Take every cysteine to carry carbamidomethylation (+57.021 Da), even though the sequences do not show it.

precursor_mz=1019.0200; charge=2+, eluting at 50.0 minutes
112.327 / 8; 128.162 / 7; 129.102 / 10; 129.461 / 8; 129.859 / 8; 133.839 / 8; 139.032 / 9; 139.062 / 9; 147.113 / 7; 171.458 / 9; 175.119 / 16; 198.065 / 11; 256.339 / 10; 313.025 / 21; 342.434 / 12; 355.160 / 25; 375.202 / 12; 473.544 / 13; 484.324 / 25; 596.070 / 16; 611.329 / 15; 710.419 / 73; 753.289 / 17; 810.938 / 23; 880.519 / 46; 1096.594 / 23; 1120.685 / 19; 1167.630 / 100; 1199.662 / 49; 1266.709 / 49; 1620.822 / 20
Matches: {"ATENPEQVASEGLPEPVLR picked at isotope +1": 0.90}
PTMs: none; Backbone bonds with an ion: 8 of 18; Protein match: Large ribosomal subunit protein uL4m (MRPL4, Q9BYD3); Protein positions: 31-49; Taxon: Homo sapiens; Precursor neutral mass: 2036.025 Da (M+1 peak); Stretches of unproven order: A1-N4, P5-Q7, S10-E11, G12-L13, P14-E15, P16-L18
What each peak is:
175.119 y(1)
484.324 y(4)
710.419 y(6)
880.519 y(8)
1096.594 y(10)
1167.630 y(11)
1266.709 y(12)
810.938 y(15)++
355.160 PEQ internal

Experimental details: The sample is from Homo sapiens. Peptides were generated by digestion with trypsin. These are HCD spectra.